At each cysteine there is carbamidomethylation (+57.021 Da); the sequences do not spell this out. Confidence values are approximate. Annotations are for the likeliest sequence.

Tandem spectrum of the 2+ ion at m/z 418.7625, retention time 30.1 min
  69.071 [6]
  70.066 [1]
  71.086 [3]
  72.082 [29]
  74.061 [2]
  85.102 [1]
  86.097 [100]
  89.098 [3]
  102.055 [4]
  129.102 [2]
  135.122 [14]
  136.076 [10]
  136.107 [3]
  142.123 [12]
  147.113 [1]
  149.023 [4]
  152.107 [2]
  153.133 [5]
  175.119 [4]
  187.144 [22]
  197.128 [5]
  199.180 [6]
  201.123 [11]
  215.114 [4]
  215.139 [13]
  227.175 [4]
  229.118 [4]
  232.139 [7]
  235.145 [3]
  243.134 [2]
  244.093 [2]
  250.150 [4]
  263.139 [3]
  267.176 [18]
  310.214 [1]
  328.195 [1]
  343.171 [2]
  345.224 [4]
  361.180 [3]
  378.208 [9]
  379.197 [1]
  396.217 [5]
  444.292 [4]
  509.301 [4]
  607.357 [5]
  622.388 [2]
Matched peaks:
m/z 153.133: y1 +K[Label:13C(6)]
m/z 267.176: y2 +N
m/z 622.388: y5 +ELL
m/z 215.139: b2 +IT
m/z 135.122: y1-H2O
m/z 136.107: y1-NH3
m/z 250.150: y2-NH3
m/z 197.128: b2-H2O
m/z 187.144: a2
m/z 199.180: internal LL-CO
m/z 227.175: internal LL
m/z 243.134: internal EL
m/z 74.061: immonium T
m/z 86.097: immonium L/I
m/z 102.055: immonium E
Proposed peptides:
* ITELLNK[Label:13C(6)] (tentative, 45%)
* ITELINK[Label:13C(6)] (tentative, 45%)
The sequence fits with Ile and with Leu.
Observed mass: 835.510 Da

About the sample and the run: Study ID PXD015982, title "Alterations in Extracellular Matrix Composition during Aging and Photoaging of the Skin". The sample analysed here came from Homo sapiens. Digestion: trypsin. Source instrument: LTQ Orbitrap Velos.